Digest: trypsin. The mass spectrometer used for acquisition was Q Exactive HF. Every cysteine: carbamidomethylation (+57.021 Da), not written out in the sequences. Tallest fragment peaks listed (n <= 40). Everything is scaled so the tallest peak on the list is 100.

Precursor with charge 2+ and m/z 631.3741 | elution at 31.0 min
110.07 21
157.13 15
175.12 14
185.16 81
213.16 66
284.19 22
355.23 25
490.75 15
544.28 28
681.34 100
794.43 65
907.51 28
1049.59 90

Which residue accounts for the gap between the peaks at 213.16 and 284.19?
A residue mass of 71.04, that of alanine (A), matches the observed gap of 71.03.

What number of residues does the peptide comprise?
It has 12 residues.

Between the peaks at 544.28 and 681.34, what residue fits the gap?
Taking the difference yields 137.06, in agreement with histidine (H), residue mass 137.06.

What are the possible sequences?
IVAALLHSNAPR
Confidence: near certain, 99%

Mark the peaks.
681.34	y6
1049.59	y10
185.16	a2
213.16	b2
794.43	y7
907.51	y8
544.28	y5
355.23	b4
284.19	b3
110.07	immonium H
175.12	y1

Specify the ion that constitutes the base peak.
Ion: y6. m/z: 681.34. Corresponds to the last 6 residues (HSNAPR), charge 1+.

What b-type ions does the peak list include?
b2, b3 and b4.